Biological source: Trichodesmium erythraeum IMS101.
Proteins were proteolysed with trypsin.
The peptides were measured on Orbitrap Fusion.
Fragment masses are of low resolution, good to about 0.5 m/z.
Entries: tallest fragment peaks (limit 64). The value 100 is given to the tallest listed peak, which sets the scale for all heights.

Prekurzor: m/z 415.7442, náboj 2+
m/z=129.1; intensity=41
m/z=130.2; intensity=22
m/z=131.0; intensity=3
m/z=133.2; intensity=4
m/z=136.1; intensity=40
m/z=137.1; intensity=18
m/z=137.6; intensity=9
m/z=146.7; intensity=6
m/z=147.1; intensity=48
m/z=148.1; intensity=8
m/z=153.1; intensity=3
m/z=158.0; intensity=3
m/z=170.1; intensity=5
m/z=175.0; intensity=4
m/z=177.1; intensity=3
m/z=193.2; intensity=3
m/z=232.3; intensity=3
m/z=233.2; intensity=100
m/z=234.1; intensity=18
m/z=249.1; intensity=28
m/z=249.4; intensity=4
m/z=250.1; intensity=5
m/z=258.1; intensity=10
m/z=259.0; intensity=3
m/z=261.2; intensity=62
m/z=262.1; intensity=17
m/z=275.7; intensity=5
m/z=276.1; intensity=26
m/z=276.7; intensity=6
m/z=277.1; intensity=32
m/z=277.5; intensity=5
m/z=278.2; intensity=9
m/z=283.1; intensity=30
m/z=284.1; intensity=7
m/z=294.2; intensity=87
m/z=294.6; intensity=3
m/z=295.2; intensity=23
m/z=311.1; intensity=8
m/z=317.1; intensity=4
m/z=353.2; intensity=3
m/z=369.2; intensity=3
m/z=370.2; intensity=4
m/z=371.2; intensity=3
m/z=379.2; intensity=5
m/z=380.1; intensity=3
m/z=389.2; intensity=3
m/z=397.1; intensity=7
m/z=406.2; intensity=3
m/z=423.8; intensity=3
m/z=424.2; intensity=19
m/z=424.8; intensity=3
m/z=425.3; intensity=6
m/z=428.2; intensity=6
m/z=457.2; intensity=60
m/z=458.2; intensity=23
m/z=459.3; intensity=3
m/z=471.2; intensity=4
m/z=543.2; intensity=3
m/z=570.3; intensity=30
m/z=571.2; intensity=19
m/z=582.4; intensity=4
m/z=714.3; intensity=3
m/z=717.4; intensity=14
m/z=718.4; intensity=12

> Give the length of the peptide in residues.
Residue count: 8.

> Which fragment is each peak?
y1 +K 147.1
y7 717.4
b4 457.2
y1-H2O 129.1
a2 233.2
y3 or b2 261.2
y6 or b5 570.3
b4 13C 458.2

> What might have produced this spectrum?
LM[Oxidation]VPIGGK 95%

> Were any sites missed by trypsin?
No missed cleavages.

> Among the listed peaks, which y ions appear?
y1 and y7.

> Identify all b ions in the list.
b4.

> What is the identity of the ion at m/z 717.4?
mz=717.4; ion=y7; description=the last 7 residues (MVPIGGK), charge 1+